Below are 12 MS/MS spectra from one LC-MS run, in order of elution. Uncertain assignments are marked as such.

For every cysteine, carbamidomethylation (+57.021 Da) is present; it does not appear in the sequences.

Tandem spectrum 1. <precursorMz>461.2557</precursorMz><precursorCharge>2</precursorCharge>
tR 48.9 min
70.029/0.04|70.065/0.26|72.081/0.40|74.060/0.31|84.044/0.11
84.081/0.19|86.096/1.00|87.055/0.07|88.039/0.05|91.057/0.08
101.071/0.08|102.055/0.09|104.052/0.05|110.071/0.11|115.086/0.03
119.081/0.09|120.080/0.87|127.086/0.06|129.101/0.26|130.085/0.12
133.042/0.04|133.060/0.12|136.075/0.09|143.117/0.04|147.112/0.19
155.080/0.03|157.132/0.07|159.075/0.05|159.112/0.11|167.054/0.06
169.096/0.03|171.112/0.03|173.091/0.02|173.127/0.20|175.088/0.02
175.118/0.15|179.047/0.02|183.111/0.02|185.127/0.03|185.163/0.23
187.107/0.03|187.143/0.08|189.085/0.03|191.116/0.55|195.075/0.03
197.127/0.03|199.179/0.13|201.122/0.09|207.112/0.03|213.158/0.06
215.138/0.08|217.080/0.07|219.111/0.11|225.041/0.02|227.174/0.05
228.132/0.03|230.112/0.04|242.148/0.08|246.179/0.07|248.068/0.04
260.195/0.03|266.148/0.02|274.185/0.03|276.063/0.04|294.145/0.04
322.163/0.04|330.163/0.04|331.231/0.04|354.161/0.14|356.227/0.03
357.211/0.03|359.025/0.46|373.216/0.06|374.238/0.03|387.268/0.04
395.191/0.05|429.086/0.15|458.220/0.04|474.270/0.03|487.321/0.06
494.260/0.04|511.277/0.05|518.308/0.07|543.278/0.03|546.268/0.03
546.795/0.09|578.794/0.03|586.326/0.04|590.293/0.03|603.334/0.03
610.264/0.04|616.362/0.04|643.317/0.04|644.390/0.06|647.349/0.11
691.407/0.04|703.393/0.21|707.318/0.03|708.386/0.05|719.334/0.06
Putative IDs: {"AFSELQVK": "99%"}
Modifications: none | Monoisotopic mass: 920.4967 Da | Precursor neutral mass: 920.497 Da
Labelled peaks:
72.08 → immonium V
84.04 → immonium E-H2O
84.08 → immonium K-NH3
86.10 → immonium L/I
101.07 → immonium Q
102.06 → immonium E
120.08 → immonium F
129.10 → y1-H2O
130.09 → y1-NH3
147.11 → y1
191.12 → a2
219.11 → b2
246.18 → y2
330.16 → internal SEL
356.23 → y3-H2O
357.21 → y3-NH3
374.24 → y3
458.22 → internal SELQ
487.32 → y4
616.36 → y5
703.39 → y6

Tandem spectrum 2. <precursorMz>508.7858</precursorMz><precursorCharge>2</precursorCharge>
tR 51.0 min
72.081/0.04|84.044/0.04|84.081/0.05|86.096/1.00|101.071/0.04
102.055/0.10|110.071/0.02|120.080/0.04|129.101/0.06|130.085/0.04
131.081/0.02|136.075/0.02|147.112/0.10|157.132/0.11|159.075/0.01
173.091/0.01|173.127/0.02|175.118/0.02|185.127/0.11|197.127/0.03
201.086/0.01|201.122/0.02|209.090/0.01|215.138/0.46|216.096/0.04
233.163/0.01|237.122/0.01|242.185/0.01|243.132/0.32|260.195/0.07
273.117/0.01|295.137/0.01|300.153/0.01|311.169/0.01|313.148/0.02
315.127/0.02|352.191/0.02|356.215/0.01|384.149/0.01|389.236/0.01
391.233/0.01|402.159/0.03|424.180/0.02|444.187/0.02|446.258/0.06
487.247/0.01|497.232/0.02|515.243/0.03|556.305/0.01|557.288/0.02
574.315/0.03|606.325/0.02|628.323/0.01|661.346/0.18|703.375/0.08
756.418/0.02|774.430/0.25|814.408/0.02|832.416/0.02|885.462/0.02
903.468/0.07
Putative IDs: {"LELSQGELK": "99%"}
Modifications: none | Monoisotopic mass: 1015.5550 Da | Precursor neutral mass: 1015.557 Da
Labelled peaks:
84.04 → immonium E-H2O
84.08 → immonium K-NH3
86.10 → immonium L/I
101.07 → immonium Q
102.06 → immonium E
129.10 → y1-H2O
130.09 → y1-NH3
147.11 → y1
173.13 → internal LS-CO
201.12 → internal LS
215.14 → a2
216.10 → internal SQ
242.19 → y2-H2O
243.13 → b2
260.20 → y2
273.12 → internal SQG
300.15 → internal GEL
315.13 → internal QGE
356.22 → b3
389.24 → y3
402.16 → internal SQGE
446.26 → y4
556.31 → y5-H2O
557.29 → y5-NH3
574.32 → y5
628.32 → b6
661.35 → y6
756.42 → y7-H2O
774.43 → y7
885.46 → y8-H2O
903.47 → y8

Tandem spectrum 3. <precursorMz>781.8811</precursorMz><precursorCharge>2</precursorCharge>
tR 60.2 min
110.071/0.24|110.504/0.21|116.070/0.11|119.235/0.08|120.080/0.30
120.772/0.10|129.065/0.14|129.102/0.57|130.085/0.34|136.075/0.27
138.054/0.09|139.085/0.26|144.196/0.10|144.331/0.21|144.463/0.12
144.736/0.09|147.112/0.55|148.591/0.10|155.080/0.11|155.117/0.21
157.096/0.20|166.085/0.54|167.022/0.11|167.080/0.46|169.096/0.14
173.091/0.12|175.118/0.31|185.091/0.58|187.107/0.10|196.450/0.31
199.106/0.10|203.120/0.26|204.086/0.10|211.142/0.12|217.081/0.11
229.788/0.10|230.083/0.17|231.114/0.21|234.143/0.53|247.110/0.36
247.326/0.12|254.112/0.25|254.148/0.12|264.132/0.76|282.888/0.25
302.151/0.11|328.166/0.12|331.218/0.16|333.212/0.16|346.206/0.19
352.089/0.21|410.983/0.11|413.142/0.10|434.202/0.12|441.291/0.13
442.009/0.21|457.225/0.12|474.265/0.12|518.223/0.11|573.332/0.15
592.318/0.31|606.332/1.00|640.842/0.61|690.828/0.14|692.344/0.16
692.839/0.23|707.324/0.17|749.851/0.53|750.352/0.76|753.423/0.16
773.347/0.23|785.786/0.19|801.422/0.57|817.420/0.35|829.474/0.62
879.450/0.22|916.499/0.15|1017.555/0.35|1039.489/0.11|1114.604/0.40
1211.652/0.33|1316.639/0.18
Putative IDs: {"VM(ox)ATDEVPMVQAQK": "60%", "VMATDEVPM(ox)VQAQK": "30%"}
Precursor neutral mass: 1561.748 Da
Labelled peaks (top candidate):
129.10 → y1-H2O
130.09 → y1-NH3
147.11 → y1
247.11 → b2
254.15 → b3-CH4SO
346.21 → y3
474.27 → y4
573.33 → y5
801.42 → y7
1316.64 → y12

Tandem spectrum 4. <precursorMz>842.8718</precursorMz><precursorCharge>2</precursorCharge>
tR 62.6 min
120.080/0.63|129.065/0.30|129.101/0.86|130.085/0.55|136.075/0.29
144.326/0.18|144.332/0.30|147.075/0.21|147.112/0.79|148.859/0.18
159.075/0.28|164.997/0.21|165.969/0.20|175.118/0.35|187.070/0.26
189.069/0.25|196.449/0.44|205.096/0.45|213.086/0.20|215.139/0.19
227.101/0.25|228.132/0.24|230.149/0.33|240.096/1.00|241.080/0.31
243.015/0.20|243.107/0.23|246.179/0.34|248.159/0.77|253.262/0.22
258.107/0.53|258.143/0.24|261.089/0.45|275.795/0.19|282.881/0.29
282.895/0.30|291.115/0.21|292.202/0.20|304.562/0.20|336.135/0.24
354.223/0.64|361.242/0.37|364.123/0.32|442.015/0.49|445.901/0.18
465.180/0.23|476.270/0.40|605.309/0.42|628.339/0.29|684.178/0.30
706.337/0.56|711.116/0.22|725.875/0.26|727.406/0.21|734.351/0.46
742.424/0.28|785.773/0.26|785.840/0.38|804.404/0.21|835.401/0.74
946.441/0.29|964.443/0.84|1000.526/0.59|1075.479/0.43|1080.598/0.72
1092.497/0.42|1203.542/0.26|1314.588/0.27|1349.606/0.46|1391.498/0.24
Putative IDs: {"FGMEQQETEEDITK": "99%"}
Modifications: none | Monoisotopic mass: 1683.7298 Da | Precursor neutral mass: 1683.729 Da
Labelled peaks:
120.08 → immonium F
129.10 → y1-H2O
130.09 → y1-NH3
147.11 → y1
205.10 → b2
230.15 → y2-H2O
248.16 → y2
336.14 → b3
361.24 → y3
465.18 → b4
476.27 → y4
605.31 → y5
734.35 → y6
835.40 → y7
946.44 → y8-H2O
964.44 → y8
1075.48 → y9-NH3
1092.50 → y9
1203.54 → y10-NH3
1349.61 → y11

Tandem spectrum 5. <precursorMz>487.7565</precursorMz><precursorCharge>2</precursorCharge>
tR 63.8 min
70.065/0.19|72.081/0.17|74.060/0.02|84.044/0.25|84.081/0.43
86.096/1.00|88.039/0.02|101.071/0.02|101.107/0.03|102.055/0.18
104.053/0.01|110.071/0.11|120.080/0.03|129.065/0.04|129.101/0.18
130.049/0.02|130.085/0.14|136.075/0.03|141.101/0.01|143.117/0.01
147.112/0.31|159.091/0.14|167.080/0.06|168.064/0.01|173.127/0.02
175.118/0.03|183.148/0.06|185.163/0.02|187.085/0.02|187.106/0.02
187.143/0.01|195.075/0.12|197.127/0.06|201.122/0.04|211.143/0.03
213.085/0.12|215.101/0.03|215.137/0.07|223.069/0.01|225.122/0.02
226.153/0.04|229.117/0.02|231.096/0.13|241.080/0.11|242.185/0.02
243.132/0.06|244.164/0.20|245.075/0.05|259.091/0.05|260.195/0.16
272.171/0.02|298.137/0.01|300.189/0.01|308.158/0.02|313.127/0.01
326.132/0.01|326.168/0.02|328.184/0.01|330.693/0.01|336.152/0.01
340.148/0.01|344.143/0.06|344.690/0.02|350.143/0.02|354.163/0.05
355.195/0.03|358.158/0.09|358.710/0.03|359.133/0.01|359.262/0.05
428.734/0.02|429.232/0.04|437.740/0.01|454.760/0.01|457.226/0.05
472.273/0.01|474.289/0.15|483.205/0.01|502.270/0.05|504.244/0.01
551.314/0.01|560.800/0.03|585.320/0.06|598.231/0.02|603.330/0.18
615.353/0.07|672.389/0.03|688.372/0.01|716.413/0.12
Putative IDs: {"EELEDVIK": "99%"}
Modifications: none | Monoisotopic mass: 973.4968 Da | Precursor neutral mass: 973.498 Da
Labelled peaks:
72.08 → immonium V
84.04 → immonium E-H2O
84.08 → immonium K-NH3
86.10 → immonium L/I
88.04 → immonium D
101.11 → immonium K
102.06 → a1
129.10 → y1-H2O
130.09 → y1-NH3
147.11 → y1
187.11 → internal DV-CO
215.10 → internal DV
215.14 → internal EL-CO
225.12 → internal EL-H2O
231.10 → a2
241.08 → b2-H2O
242.19 → y2-H2O
243.13 → internal EL
245.08 → internal ED
259.09 → b2
260.20 → y2
326.13 → internal EDV-H2O
328.18 → internal DVI
340.15 → internal LED-H2O
344.14 → internal EDV
354.16 → b3-H2O
358.16 → internal LED
358.71 → y6++
359.26 → y3
457.23 → internal LEDV
474.29 → y4
483.21 → b4-H2O
585.32 → y5-H2O
598.23 → b5-H2O
603.33 → y5
716.41 → y6
Further peaks fit a co-eluting peptide: KPLPDHVSIVEPK/3 at m/z 486.95, with b2 226.15, y2 244.16, y4 472.27, b5 551.31, y6 672.39, b6 688.37

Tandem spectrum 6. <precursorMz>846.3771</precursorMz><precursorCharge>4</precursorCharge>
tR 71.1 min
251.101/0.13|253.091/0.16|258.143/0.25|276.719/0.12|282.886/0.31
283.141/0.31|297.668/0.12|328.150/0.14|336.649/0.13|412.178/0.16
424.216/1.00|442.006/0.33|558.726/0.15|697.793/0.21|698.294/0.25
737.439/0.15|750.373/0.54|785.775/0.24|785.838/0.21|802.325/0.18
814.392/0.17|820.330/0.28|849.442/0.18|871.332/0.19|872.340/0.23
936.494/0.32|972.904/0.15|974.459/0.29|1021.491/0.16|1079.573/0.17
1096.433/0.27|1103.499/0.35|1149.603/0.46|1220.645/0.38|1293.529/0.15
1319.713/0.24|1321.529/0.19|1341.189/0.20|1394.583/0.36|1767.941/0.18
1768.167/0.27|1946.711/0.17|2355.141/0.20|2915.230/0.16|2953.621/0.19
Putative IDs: {"EFHHGPDPTDSTPGQEETGGDVASSPPGSSFQK": "60%"}
Precursor neutral mass: 3381.479 Da
Labelled peaks:
258.14 → y2-NH3
412.18 → internal PGQE
424.22 → y8++
750.37 → y7
802.33 → b7-H2O
820.33 → b7
972.90 → b18-H2O++
1021.49 → y10
1096.43 → b21++
1321.53 → b12
Further peaks fit a co-eluting peptide: GGVSAVAGGVSTVGSTVASK/2 at m/z 845.95, with y10 936.49, y13 1149.60, y14 1220.65, y15 1319.71

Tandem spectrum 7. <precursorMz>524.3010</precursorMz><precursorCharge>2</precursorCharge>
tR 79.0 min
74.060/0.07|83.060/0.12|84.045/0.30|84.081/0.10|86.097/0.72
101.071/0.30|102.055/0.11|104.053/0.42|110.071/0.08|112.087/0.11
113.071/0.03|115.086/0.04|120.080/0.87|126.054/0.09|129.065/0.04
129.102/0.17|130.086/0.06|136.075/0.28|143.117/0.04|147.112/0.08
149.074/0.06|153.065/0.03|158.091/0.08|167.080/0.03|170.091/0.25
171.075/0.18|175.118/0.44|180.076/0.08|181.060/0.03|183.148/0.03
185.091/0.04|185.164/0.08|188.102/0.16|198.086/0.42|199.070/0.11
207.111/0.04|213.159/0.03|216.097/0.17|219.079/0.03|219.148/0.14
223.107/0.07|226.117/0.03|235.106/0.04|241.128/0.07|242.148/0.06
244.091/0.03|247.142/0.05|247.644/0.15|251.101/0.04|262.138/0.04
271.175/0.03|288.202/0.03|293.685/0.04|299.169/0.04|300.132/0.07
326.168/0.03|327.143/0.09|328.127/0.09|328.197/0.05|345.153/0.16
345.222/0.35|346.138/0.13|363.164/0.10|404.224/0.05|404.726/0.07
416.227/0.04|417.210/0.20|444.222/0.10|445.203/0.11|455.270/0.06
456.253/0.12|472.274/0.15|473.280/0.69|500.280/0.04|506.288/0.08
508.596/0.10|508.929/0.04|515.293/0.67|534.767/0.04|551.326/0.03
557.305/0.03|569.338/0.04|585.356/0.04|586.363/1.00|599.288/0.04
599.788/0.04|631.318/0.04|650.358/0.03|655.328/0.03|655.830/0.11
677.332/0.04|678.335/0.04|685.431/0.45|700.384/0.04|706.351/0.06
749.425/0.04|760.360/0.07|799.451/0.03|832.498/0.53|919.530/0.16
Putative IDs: {"QSFVIQGLR": "99%"}
Modifications: none | Monoisotopic mass: 1046.5873 Da | Precursor neutral mass: 1046.587 Da
Labelled peaks:
84.05 → immonium Q-NH3
86.10 → immonium L/I
101.07 → a1
112.09 → immonium R-NH3
120.08 → immonium F
158.09 → y1-NH3
175.12 → y1
185.16 → internal VI-CO
188.10 → a2
198.09 → b2-H2O
199.07 → b2-NH3
207.11 → internal SF-CO
213.16 → internal VI
216.10 → b2
219.15 → internal FV-CO
235.11 → internal SF
242.15 → internal IQ
247.14 → internal FV
271.18 → y2-NH3
288.20 → y2
293.69 → y5++
299.17 → internal IQG
328.20 → y3-NH3
345.15 → b3-H2O
345.22 → y3
346.14 → b3-NH3
363.16 → b3
444.22 → b4-H2O
445.20 → b4-NH3
455.27 → y4-H2O
456.25 → y4-NH3
473.28 → y4
515.29 → precursor-H2O++
557.31 → b5-H2O
569.34 → y5-NH3
586.36 → y5
685.43 → y6
832.50 → y7
919.53 → y8
Further peaks fit a co-eluting peptide: YSVDIPLDK/2 at m/z 525.28, with y1 147.11, b2 251.10, y2 262.14, y4 472.27, y5 585.36, y6 700.38, y7 799.45

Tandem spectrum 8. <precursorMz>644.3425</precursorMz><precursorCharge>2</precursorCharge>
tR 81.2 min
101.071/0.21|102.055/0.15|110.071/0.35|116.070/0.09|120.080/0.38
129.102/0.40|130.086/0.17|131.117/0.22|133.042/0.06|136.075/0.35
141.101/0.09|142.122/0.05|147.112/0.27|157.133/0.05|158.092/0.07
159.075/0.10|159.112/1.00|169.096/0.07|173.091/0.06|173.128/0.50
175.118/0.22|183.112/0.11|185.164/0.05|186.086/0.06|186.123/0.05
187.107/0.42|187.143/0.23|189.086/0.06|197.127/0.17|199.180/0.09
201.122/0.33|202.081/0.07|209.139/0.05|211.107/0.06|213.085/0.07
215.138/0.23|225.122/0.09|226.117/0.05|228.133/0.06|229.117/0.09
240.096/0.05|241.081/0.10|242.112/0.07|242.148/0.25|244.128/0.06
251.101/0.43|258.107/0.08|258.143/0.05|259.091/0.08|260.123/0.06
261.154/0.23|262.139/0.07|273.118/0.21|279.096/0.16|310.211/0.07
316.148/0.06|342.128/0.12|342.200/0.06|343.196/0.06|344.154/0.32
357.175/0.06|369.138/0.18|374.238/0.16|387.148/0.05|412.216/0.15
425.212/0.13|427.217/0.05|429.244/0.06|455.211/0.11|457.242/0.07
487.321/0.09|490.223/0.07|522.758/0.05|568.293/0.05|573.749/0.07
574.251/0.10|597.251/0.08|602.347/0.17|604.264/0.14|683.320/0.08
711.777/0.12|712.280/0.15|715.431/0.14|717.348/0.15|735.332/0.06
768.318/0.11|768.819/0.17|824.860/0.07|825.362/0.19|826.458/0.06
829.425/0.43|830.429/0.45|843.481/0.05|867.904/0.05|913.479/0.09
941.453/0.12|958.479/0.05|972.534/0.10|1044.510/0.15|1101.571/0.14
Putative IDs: {"SVEEQIDILNK": "99%"}
Modifications: none | Monoisotopic mass: 1286.6718 Da | Precursor neutral mass: 1286.670 Da
Labelled peaks:
101.07 → immonium Q
102.06 → immonium E
129.10 → y1-H2O
130.09 → y1-NH3
147.11 → y1
159.11 → a2
169.10 → b2-H2O
187.11 → b2
244.13 → y2-NH3
261.15 → y2
316.15 → b3
342.20 → internal IDI
357.18 → internal QID
369.14 → internal EEQ-H2O
374.24 → y3
387.15 → internal EEQ
487.32 → y4
602.35 → y5
715.43 → y6
826.46 → y7-NH3
843.48 → y7
972.53 → y8
1101.57 → y9

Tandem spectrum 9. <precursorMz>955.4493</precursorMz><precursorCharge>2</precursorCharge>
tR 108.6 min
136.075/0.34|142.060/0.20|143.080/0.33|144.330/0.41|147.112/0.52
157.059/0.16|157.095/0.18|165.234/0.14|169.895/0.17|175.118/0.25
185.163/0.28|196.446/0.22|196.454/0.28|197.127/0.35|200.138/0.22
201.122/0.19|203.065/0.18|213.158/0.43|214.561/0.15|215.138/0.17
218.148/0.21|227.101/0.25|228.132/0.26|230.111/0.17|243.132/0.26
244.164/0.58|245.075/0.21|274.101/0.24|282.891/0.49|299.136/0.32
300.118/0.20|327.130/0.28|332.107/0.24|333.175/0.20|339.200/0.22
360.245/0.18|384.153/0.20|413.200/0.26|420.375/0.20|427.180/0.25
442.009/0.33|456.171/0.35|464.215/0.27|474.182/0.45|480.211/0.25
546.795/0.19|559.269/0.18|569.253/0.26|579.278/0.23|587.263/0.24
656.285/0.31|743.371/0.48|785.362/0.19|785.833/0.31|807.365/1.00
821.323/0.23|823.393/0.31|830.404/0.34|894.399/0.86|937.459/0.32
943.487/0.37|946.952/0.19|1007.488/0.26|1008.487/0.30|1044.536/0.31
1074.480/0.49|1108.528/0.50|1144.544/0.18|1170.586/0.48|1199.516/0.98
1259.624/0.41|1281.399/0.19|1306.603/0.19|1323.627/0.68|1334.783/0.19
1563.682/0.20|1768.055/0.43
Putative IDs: {"AASDELSQTISPMVM(ox)DAK": "85%", "AASDELSQTISPM(ox)VMDAK": "15%"}
Modifications: oxidation on M15 | Monoisotopic mass: 1908.8809 Da | Precursor neutral mass: 1908.884 Da
Labelled peaks (top candidate):
143.08 → b2
147.11 → y1
200.14 → y2-H2O
201.12 → y2-NH3
218.15 → y2
230.11 → b3
274.10 → internal ASD
327.13 → b4-H2O
332.11 → internal SDE
333.18 → y3
456.17 → b5-H2O
474.18 → b5
480.21 → y4
559.27 → a6
569.25 → b6-H2O
579.28 → y5
587.26 → b6
656.29 → b7-H2O
743.37 → y7-CH4SO
807.37 → y7
830.40 → y8-CH4SO
894.40 → y8
943.49 → y9-CH4SO
1007.49 → y9
1008.49 → y9 isotope
1044.54 → y10-CH4SO
1108.53 → y10
1259.62 → y12-CH4SO
1306.60 → y12-NH3
1323.63 → y12

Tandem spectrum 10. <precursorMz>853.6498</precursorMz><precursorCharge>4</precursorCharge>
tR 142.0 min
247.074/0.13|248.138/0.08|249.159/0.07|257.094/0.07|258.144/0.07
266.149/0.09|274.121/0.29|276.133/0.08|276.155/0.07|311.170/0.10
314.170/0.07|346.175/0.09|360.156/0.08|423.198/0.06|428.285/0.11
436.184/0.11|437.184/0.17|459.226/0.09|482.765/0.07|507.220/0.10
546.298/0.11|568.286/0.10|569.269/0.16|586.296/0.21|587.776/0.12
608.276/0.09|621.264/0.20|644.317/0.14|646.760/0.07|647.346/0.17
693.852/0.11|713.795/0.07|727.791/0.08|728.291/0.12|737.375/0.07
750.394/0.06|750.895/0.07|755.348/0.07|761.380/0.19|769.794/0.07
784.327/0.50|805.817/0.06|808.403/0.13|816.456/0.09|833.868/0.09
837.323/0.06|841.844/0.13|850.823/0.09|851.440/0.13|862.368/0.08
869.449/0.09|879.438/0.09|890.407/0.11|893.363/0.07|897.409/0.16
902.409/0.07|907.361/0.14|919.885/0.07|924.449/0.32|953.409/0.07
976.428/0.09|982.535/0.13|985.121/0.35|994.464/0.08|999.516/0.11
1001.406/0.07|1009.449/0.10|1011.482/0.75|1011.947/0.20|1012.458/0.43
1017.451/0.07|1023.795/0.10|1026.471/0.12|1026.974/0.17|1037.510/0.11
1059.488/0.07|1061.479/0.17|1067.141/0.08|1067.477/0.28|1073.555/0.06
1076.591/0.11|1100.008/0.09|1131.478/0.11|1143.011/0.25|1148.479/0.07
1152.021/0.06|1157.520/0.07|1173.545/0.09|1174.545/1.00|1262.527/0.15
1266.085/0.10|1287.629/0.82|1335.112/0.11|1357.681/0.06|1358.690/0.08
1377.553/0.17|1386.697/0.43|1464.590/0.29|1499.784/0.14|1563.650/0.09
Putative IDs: {"VLMDPSTHGQFFGGDCYLVLYSYNTGGREK": "99%"}
Modifications: only the fixed ones | Monoisotopic mass: 3410.5700 Da | Precursor neutral mass: 3410.570 Da
Labelled peaks:
258.14 → y2-H2O
276.16 → y2
360.16 → internal LMD
423.20 → internal QFF
436.18 → internal YNTG
437.18 → internal CYL
459.23 → b4
546.30 → y5
587.78 → y10++
608.28 → internal PSTHGQ
644.32 → y11++
647.35 → y6
693.85 → y12++
750.39 → y13++
750.90 → y13++ isotope
761.38 → y7
924.45 → y8
985.12 → y26+++
994.46 → y9-NH3
1011.48 → y9
1026.47 → y18++
1026.97 → y18++ isotope
1067.14 → y28+++
1067.48 → y28+++ isotope
1100.01 → y19++
1157.52 → y10-NH3
1173.55 → y20++
1174.55 → y10
1266.09 → y22++
1287.63 → y11
1386.70 → y12
1499.78 → y13

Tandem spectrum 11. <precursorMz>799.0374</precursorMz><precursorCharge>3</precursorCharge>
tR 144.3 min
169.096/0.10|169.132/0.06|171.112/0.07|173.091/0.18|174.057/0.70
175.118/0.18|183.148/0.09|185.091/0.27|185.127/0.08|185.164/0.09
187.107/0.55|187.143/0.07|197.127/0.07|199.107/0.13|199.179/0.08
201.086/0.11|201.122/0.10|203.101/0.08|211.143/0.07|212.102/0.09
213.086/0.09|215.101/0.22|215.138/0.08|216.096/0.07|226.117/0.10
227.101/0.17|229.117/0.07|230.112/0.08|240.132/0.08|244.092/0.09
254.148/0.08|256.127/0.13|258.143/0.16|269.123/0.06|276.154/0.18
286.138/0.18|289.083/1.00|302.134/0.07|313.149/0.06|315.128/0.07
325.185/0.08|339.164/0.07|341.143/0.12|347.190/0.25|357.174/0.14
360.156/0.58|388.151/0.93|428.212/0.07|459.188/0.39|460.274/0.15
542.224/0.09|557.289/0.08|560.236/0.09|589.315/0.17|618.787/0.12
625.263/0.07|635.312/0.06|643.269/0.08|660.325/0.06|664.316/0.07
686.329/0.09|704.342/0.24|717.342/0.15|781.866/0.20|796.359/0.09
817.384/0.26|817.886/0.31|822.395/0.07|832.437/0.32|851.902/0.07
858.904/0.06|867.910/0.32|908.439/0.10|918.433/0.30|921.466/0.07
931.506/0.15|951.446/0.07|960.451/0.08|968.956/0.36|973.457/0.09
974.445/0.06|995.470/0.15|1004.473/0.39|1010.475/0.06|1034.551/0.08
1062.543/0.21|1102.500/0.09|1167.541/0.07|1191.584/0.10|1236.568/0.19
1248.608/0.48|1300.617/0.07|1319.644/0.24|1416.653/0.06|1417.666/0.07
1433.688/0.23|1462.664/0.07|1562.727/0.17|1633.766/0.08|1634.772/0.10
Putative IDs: {"(ac)-MDVATTTAENAGEMVKDELAEK": "99%"}
Modifications: acetylation on the N-terminus | Monoisotopic mass: 2394.0931 Da | Precursor neutral mass: 2394.090 Da
Labelled peaks:
171.11 → internal VA
173.09 → internal AT
174.06 → b1
185.09 → internal TT-H2O
185.13 → internal LA
187.11 → internal DV-CO
201.09 → internal AE
203.10 → internal TT
215.10 → internal DV
216.10 → internal EN-CO
244.09 → internal EN
258.14 → y2-H2O
276.15 → y2
286.14 → internal DVA
289.08 → b2
302.13 → internal TAE
315.13 → internal AEN
347.19 → y3
360.16 → a3
388.15 → b3
459.19 → b4
460.27 → y4
542.22 → b5-H2O
560.24 → b5
589.32 → y5
643.27 → b6-H2O
660.33 → y12++
686.33 → y6-H2O
704.34 → y6
717.34 → y13++
781.87 → y14++
817.38 → y15++
817.89 → y15++ isotope
832.44 → y7
858.90 → y16-H2O++
867.91 → y16++
918.43 → y17++
931.51 → y8
960.45 → y18-NH3++
968.96 → y18++
995.47 → y19-H2O++
1004.47 → y19++
1062.54 → y9
1191.58 → y10
1248.61 → y11
1319.64 → y12
1416.65 → y13-NH3
1417.67 → y13-NH3 isotope
1433.69 → y13
1562.73 → y14
1633.77 → y15
1634.77 → y15 isotope

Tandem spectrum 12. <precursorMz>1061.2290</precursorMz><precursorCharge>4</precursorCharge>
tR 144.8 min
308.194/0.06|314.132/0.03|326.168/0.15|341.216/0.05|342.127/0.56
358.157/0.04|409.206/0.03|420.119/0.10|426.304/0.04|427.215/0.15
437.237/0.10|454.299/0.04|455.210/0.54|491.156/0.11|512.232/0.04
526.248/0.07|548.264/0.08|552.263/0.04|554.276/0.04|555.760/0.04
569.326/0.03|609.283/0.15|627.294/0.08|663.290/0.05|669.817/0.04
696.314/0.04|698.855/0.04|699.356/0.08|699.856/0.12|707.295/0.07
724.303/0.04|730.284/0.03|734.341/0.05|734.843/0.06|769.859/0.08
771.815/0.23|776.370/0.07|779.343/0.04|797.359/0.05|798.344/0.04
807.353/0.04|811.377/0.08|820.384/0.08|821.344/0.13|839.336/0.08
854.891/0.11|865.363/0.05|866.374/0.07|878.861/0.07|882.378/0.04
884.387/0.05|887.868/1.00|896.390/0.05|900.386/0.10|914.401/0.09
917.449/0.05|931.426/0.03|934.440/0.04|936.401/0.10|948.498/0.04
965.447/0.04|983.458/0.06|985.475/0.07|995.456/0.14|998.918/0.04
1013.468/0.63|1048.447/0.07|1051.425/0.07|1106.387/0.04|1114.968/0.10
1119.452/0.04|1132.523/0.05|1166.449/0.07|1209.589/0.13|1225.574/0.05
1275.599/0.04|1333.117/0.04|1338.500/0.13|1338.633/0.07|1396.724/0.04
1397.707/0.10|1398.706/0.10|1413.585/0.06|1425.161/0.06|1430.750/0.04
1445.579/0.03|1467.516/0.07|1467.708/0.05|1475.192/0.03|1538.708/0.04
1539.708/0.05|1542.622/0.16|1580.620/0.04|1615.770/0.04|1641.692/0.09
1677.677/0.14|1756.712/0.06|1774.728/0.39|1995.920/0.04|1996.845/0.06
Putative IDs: {"LGLGIDDDDVPVEEATSTSVPDEIPPLEGDDDASRMEEVD": "90%"}
Modifications: none | Monoisotopic mass: 4240.8853 Da | Precursor neutral mass: 4240.887 Da
Labelled peaks:
308.19 → internal IPP
326.17 → internal PVE
341.22 → b4
342.13 → internal PDE
358.16 → internal VEE
426.30 → a5
437.24 → internal EIPP
454.30 → b5
455.21 → internal PVEE
512.23 → internal PLEGD
526.25 → internal PVEEA
552.26 → internal PDEIP
569.33 → b6
609.28 → internal PPLEGD
627.29 → internal PVEEAT
839.34 → y15++
865.36 → y7
878.86 → y16-H2O++
887.87 → y16++
896.39 → b9-H2O
914.40 → b9
936.40 → y8
985.48 → a10
995.46 → b10-H2O
1013.47 → b10
1051.43 → y9
1114.97 → y20++
1166.45 → y10
1209.59 → b12
1338.50 → y12
1338.63 → b13
1538.71 → b15
1539.71 → b15 isotope
1580.62 → y14
1677.68 → y15
1756.71 → y16-H2O
1774.73 → y16
1995.92 → b20-H2O

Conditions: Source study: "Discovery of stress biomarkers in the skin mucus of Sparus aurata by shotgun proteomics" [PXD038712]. Species of origin: Sparus aurata. Sample conditions: material: skin mucus; treatment: repeated net-handling. Protein digestion was performed with trypsin. Data were collected on Q Exactive.